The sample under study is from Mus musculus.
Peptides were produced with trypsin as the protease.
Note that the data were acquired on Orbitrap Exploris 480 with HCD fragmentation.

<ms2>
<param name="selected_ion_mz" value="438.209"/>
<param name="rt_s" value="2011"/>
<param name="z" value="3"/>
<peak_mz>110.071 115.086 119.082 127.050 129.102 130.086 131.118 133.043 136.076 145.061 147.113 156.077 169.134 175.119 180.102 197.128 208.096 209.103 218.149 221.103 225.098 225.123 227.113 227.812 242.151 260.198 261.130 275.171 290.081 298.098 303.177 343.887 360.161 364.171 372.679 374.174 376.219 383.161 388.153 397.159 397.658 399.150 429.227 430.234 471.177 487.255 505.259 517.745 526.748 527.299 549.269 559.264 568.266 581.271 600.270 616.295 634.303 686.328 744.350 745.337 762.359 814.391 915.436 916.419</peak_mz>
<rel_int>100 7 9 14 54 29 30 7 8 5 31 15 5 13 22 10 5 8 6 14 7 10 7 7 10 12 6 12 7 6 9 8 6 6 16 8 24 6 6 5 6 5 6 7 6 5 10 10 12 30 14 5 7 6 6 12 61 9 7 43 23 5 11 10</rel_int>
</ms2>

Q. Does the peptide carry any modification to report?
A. Yes, modified as follows: oxidation on M2 and carbamidomethylation on C7.

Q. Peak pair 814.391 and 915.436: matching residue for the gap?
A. The gap amounts to 101.045; the matching residue is threonine (T) at residue mass 101.048.

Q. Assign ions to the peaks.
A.
- 147.113: y1+ +K
- 260.198: y2+ +I
- 549.269: y4+ +C[+57.0215]E
- 686.328: y5+ +H
- 814.391: y6+ +Q
- 915.436: y7+ +T
- 526.748: y8++ +H
- 600.270: y9++ +M[+15.9949]
- 261.130: b2+ +IM[+15.9949]
- 129.102: y1-H2O+
- 130.086: y1-NH3+
- 517.745: y8-H2O++
- 568.266: y9-CH4SO++
- 197.128: b2-CH4SO+
- 110.071: imm. H
- 133.043: imm. C(cam)

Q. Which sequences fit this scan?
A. IM[+15.9949]HTQHC[+57.0215]EIK (99%)

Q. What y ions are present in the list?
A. y1, y2, y4, y5, y6, y7, y8 and y9.

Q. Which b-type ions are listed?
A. b2.

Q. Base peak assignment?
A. Ion imm. H is the peak at m/z 110.071: the immonium ion of histidine.

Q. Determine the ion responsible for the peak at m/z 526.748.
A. At m/z 526.748: y8++, corresponding to the last 8 residues (HTQHCEIK), charge 2+.